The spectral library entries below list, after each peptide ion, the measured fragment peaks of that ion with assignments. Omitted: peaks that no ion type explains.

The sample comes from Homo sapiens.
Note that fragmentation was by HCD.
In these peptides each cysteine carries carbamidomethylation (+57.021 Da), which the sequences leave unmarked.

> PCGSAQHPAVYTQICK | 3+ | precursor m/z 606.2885
110.071 | 999 <imm. H>
1079.553 | 622 <y9+>
307.142 | 595 <y2+>
860.399 | 512 <y15++>
258.090 | 485 <b2+>
738.297 | 432 <b7+>
230.095 | 412 <a2+>
812.395 | 409 <y6+>
601.238 | 336 <b6+>
780.383 | 322 <y14++>
540.280 | 303 <y9++>
911.462 | 298 <y7+>
147.112 | 294 <y1+>
169.097 | 294 <int. PA>
136.075 | 256 <imm. Y>
129.102 | 247 <y1-H2O+>
133.043 | 237 <imm. C(cam)>
369.652 | 236 <b7++>
141.102 | 192 <int. PA-CO>
649.332 | 191 <y5+>
130.086 | 188 <y1-NH3+>
503.231 | 175 <b10++>
982.500 | 158 <y8+>
453.697 | 156 <b9++>
699.314 | 149 <b13++>
420.226 | 134 <y3+>
626.280 | 80 <b12-H2O++>
548.285 | 74 <y4+>
268.164 | 73 <int. PAV>
584.762 | 62 <b11++>
660.335 | 61 <int. PAVYTQ>
431.229 | 60 <int. PAVY>
851.887 | 59 <y15-NH3++>
599.804 | 58 <y10-H2O++>
710.302 | 55 <a7+>
218.058 | 48 <int. CG>
608.810 | 48 <y10++>
230.113 | 47 <int. TQ>
289.132 | 45 <y2-H2O+>
Assignment confidence: 99%